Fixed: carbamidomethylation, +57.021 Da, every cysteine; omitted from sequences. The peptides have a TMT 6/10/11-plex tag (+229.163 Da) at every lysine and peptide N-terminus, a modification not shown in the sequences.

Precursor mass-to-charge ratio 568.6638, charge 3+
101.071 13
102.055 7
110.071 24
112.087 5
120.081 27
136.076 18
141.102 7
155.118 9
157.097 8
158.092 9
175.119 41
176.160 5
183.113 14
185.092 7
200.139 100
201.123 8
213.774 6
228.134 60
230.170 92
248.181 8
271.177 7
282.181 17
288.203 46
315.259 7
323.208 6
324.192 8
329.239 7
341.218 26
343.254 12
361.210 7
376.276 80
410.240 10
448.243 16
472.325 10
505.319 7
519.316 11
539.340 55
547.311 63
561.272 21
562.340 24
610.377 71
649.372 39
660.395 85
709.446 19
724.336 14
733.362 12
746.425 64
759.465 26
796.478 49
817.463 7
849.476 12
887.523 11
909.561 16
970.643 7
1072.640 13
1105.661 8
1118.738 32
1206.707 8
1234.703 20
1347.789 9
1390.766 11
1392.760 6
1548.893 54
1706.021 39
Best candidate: MSVIVQAPSGEK
Estimated probability: 0.99
Chemical formula: C69[13C]8H132N16[15N]2O22S | Theoretical neutral mass: 1702.9693 Da | Precursor mass error: +0.1 ppm | Matched intensity: 38% | Bonds covered: 11 of 11 | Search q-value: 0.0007 | Source protein: Phospholipid-transporting ATPase IF (ATP11B, Q9Y2G3) | Protein's organism: Homo sapiens | Residues whose order the peaks leave open: none
Annotated peaks: [(230.170, "tag ion"), (660.395, "b4"), (376.276, "y1"), (746.425, "y5"), (547.311, "b3"), (649.372, "y4"), (341.218, "IVQ internal"), (759.465, "b5"), (562.340, "y3"), (448.243, "b2"), (101.071, "imm Q"), (887.523, "b6"), (519.316, "a3"), (817.463, "y6"), (102.055, "imm E"), (361.210, "b1"), (505.319, "y2")]

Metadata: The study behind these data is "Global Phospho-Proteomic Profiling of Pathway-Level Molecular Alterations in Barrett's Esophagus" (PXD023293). The sample under study is from Homo sapiens. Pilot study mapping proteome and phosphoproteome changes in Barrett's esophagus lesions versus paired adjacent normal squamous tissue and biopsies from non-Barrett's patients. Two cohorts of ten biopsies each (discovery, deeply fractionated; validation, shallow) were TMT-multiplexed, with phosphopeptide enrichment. Sample details: material: esophageal biopsy; multiplexed: Barrett's esophagus, paired adjacent normal and non-Barrett's control biopsies. Protease for the digest: trypsin. The instrument in this experiment was Q Exactive HF-X. The peak lists were processed by MaxQuant, which moves fragments of known charge to their 1+ m/z.